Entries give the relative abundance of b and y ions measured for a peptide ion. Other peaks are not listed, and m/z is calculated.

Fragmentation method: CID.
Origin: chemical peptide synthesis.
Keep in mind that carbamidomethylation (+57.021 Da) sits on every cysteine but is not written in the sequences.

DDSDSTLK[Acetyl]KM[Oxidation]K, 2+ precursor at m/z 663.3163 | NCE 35
231.061 Th / 70 b2
294.148 Th / 90 y2
318.093 Th / 30 b3
353.220 Th / 10 y5++
422.243 Th / 90 y3
433.120 Th / 90 b4
447.260 Th / 410 y7++
452.698 Th / 50 b8++
504.773 Th / 40 y8++
516.746 Th / 579 b9++
520.152 Th / 30 b5
548.289 Th / 999 y9++
590.264 Th / 20 b10++
592.349 Th / 150 y4
605.803 Th / 80 y10++
621.200 Th / 40 b6
705.433 Th / 60 y5
734.284 Th / 20 b7
806.480 Th / 50 y6
893.512 Th / 70 y7
904.389 Th / 50 b8
1008.539 Th / 20 y8
1032.484 Th / 30 b9
1179.520 Th / 10 b10

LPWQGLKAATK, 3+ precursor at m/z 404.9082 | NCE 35
211.144 Th / 30 b2
390.235 Th / 20 y4
501.790 Th / 260 y9++
525.282 Th / 20 b4
550.317 Th / 999 y10++
688.435 Th / 10 y7

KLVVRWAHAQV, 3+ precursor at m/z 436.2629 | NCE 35
242.186 Th / 22 b2
246.145 Th / 33 y2
317.182 Th / 43 y3
391.755 Th / 999 b6++
427.274 Th / 369 b7++
454.241 Th / 22 y4
483.767 Th / 22 y8++
495.803 Th / 174 b8++
525.278 Th / 65 y5
531.322 Th / 315 b9++
533.301 Th / 217 y9++
589.843 Th / 434 y10++
595.351 Th / 608 b10++
596.424 Th / 185 b5

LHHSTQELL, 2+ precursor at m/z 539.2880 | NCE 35
245.186 Th / 30 y2
251.150 Th / 10 b2
388.209 Th / 10 b3
417.199 Th / 130 b7++
473.741 Th / 999 b8++
482.746 Th / 20 y8++
704.347 Th / 30 b6
827.426 Th / 10 y7
833.390 Th / 80 b7
946.474 Th / 20 b8

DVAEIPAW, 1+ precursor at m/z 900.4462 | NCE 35
276.134 Th / 30 y2
286.140 Th / 40 b3
373.187 Th / 999 y3
415.182 Th / 260 b4
486.271 Th / 60 y4
528.266 Th / 659 b5
615.314 Th / 20 y5
625.319 Th / 20 b6
686.351 Th / 30 y6
696.356 Th / 240 b7

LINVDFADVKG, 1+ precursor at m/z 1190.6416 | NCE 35
341.218 Th / 10 b3
418.230 Th / 20 y4
440.287 Th / 150 b4
489.267 Th / 90 y5
555.314 Th / 90 b5
636.335 Th / 490 y6
702.382 Th / 190 b6
751.362 Th / 200 y7
773.419 Th / 310 b7
850.430 Th / 90 y8
888.446 Th / 919 b8
964.473 Th / 270 y9
987.515 Th / 999 b9
1077.557 Th / 110 y10
1115.609 Th / 50 b10

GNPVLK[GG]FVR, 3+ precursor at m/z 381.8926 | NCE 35
172.072 Th / 150 b2
175.119 Th / 10 y1
274.187 Th / 60 y2
332.200 Th / 250 y4++
362.211 Th / 50 b6++
368.193 Th / 50 b4
388.742 Th / 80 y5++
421.256 Th / 140 y3
435.745 Th / 40 b7++
438.277 Th / 20 y6++
481.277 Th / 80 b5
485.279 Th / 10 b8++
486.803 Th / 999 y7++

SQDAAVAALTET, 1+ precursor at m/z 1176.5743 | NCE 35
572.267 Th / 46 b6
605.314 Th / 46 y6
643.305 Th / 92 b7
704.383 Th / 31 y7
714.342 Th / 277 b8
827.426 Th / 645 b9
928.473 Th / 461 b10
1057.516 Th / 999 b11